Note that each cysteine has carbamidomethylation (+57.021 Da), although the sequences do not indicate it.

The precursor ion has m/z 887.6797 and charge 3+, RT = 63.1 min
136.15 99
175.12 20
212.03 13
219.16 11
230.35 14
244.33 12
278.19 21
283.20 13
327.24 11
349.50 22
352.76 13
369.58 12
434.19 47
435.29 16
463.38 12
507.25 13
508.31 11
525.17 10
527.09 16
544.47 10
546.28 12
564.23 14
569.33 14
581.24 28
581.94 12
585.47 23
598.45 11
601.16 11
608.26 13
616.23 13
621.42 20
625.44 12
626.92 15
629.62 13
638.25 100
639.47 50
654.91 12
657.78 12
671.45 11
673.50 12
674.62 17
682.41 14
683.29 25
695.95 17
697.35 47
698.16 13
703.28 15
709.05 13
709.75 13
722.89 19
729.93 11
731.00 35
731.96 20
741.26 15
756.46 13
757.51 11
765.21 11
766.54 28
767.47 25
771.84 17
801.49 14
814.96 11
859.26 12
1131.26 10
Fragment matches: 638.25 (y6); 136.15 (immonium Y); 434.19 (y4); 581.24 (y5); 683.29 (b8); 175.12 (y1); 435.29 (y4 iso1); 801.49 (y7); 564.23 (y5-17); 608.26 (b7-18)
Best candidate: GAYGGGYGGYDDYGGYNDGYGFGSDR as its M+1 isotope
Chance of being right: 70%
Lower-ranked matches: GAYGGGYGGYDDYGGYN[+0.9840]DGYGFGSDR, probability 15%
Either deamidation, or the instrument picked a heavier isotope.
Neutral mass: 2660.017 Da (M+1 peak)

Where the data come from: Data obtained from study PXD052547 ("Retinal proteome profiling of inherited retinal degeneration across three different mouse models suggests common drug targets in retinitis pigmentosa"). Species of origin: Mus musculus. The sample: material: retina; genotype: RhoP23H/WT heterozygous; health: retinitis pigmentosa model (autosomal dominant). Digestion enzyme: trypsin. Instrument and fragmentation method: Orbitrap Fusion Lumos, HCD. MS2 resolution: low (0.5 m/z tolerance).